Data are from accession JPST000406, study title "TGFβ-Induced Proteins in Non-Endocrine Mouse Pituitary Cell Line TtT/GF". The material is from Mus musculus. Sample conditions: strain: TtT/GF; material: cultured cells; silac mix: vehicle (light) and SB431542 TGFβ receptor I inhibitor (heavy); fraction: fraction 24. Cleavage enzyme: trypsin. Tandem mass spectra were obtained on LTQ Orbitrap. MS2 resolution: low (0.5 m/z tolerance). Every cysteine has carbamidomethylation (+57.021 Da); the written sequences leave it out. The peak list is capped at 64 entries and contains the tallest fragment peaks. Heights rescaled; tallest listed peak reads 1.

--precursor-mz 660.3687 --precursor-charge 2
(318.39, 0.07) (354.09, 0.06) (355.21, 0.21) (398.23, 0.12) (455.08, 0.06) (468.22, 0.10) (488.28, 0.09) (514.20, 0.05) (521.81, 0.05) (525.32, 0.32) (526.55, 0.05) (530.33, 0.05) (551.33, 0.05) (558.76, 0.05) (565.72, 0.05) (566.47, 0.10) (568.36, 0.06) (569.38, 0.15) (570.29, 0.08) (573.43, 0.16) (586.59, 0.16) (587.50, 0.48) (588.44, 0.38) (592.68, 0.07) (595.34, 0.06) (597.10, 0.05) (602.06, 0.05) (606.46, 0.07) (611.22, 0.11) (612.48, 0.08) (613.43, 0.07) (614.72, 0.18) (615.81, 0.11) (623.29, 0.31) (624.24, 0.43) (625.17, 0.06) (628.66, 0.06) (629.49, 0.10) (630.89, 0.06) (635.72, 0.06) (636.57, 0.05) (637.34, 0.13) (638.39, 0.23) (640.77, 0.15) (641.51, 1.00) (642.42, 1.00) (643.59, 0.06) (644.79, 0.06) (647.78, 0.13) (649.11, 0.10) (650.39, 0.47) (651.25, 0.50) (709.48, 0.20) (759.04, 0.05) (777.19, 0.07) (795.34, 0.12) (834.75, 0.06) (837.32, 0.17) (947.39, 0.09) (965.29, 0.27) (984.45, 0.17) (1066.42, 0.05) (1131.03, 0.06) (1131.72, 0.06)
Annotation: 355.21 is y3, 468.22 is y4, 525.32 is y5, 638.39 is y6, 709.48 is y7, 837.32 is y8, 984.45 is y9, 1131.72 is y10, 566.47 is y10++, 611.22 is b5, 795.34 is b7, 1066.42 is b10, 947.39 is b9-H2O, 455.08 is a4, 651.25 is p-H2O++
ID: TSFFQALGITTK[+6.0201]
Est. probability: 0.99
Modified residues: a heavy SILAC label on K12; Elemental formula: C55[13C]6H96N14O18; Error: +0.0 ppm; Backbone bonds with an ion: 9 of 11; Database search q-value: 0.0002; Order taken from the database: T1-S2, T11-K12